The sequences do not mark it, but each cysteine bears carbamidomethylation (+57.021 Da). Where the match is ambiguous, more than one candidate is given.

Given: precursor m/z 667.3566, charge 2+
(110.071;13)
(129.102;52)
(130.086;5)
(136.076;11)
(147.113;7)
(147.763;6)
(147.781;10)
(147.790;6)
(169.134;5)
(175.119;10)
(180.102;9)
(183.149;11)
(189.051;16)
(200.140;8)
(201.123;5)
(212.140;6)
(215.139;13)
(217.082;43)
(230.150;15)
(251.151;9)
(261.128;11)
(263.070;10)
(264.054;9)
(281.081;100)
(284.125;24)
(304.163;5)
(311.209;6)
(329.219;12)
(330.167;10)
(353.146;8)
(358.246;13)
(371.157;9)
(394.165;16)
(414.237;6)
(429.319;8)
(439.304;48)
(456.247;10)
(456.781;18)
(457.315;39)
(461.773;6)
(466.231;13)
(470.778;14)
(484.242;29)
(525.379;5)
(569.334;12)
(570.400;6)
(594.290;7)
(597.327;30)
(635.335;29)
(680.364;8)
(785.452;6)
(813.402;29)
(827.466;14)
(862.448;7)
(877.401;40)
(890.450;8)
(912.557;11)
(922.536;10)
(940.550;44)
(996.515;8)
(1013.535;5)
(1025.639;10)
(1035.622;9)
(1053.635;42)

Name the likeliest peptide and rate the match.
{"KTKVPGESLIM(+15.99)D": "99%"}

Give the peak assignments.
281.081 = y2, 394.165 = y3, 877.401 = y8, 230.150 = b2, 358.246 = b3, 457.315 = b4, 827.466 = b8, 414.237 = b8++, 940.550 = b9, 470.778 = b9++, 1053.635 = b10, 217.082 = y2-CH4SO, 263.070 = y2-H2O, 330.167 = y3-CH4SO, 813.402 = y8-CH4SO, 212.140 = b2-H2O, 439.304 = b4-H2O, 922.536 = b9-H2O, 461.773 = b9-H2O++, 1035.622 = b10-H2O, 429.319 = a4, 912.557 = a9, 1025.639 = a10, 201.123 = internal-SL, 261.128 = internal-IM(+15.99), 284.125 = internal-PGE, 311.209 = internal-TKV-H2O, 329.219 = internal-TKV, 371.157 = internal-PGES, 484.242 = internal-PGESL, 597.327 = internal-PGESLI